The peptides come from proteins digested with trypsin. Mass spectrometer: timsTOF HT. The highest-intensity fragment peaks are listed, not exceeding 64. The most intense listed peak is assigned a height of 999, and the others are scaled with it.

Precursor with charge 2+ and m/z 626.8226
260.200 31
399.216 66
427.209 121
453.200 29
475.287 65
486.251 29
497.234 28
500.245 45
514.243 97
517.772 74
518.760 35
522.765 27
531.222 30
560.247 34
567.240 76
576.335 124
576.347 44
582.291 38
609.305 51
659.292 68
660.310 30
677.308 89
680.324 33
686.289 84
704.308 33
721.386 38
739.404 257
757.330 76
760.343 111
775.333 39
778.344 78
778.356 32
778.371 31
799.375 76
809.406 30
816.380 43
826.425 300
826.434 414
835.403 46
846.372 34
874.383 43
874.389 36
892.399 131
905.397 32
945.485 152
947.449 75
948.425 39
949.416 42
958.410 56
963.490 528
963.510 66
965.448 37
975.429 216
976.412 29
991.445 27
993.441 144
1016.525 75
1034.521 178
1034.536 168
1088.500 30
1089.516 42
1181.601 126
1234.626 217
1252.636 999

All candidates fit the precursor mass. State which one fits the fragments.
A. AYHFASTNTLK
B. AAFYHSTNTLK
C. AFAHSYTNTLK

Choose C, AFAHSYTNTLK. The b and y ion matches total 9 for A, 10 for B and 16 for C.

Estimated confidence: very strong, 99%
Fragment ions: y2+ (260.200); a4+ (399.216); b4+ (427.209); y4+ (475.287); a5+ (486.251); b9++ (497.234); b5+ (514.243); y9++ (517.772); y5+ (576.335); y10-H2O++ (582.291); b6-H2O+ (659.292); b6+ (677.308); y6-H2O+ (721.386); y6+ (739.404); b7-H2O+ (760.343); b7+ (778.356); y7-NH3+ (809.406); y7+ (826.434); b8-H2O+ (874.383); b8+ (892.399); y8-H2O+ (945.485); y8+ (963.490); a9+ (965.448); b9-H2O+ (975.429); b9-NH3+ (976.412); b9+ (993.441); y9-H2O+ (1016.525); y9+ (1034.521); b10-H2O+ (1088.500); b10-NH3+ (1089.516); y10+ (1181.601); p+ (1252.636)